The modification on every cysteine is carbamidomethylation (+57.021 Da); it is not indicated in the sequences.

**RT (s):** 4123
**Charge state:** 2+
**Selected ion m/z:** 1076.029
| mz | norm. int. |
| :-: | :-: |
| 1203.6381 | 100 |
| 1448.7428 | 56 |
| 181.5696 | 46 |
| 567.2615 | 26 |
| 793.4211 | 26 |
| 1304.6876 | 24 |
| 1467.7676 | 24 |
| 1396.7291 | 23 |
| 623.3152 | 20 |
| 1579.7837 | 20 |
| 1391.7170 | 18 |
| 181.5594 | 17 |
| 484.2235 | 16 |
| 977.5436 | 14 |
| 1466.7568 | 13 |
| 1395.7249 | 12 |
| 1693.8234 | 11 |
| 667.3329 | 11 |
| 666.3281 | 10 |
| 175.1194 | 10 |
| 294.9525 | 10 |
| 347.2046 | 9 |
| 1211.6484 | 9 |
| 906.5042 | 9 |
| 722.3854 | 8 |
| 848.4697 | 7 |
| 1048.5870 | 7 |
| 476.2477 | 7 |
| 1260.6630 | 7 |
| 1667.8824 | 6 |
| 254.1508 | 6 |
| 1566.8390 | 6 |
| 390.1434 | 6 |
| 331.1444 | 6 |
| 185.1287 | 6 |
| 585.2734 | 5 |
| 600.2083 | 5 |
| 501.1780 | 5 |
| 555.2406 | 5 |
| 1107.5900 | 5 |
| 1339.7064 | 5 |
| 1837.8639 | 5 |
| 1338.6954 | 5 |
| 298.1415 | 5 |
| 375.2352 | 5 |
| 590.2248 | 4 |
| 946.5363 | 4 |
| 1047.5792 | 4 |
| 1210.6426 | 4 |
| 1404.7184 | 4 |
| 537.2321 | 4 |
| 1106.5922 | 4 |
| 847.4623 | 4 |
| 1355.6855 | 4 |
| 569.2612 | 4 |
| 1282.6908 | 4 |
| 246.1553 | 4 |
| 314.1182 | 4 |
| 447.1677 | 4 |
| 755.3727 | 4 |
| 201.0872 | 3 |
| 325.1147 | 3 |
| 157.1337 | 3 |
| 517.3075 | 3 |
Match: IAEGSNMGSTPEAIAVFETAR
Confidence in the match: 0.99
Molecular formula: C91H147N25O33S | Calculated mass: 2150.0314 Da | Backbone bonds with an ion: 18 of 20 | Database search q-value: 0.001 | Protein: NADP-specific glutamate dehydrogenase 1 (GDH1, P07262) | Location: 335-355 | Observed mass: 2150.043 Da
Peak labels: 175.1194: y1, 246.1553: y2, 347.2046: y3, 476.2477: y4, 623.3152: y5, 722.3854: y6, 793.4211: y7, 906.5042: y8, 977.5436: y9, 1106.5922: y10, 1203.6381: y11, 1304.6876: y12, 1391.7170: y13, 1448.7428: y14, 1579.7837: y15, 1693.8234: y16, 1837.8639: y18, 185.1287: b2, 555.2406: b6-NH3, 157.1337: a2, 201.0872: int(AE), 298.1415: int(PEA), 390.1434: int(GSNM), 1107.5900: y10 M+1

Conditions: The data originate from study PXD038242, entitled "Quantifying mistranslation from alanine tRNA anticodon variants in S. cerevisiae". The sample comes from Saccharomyces cerevisiae. Enzymatic digestion was performed using trypsin. Instrument: Orbitrap Eclipse (fragmentation by HCD).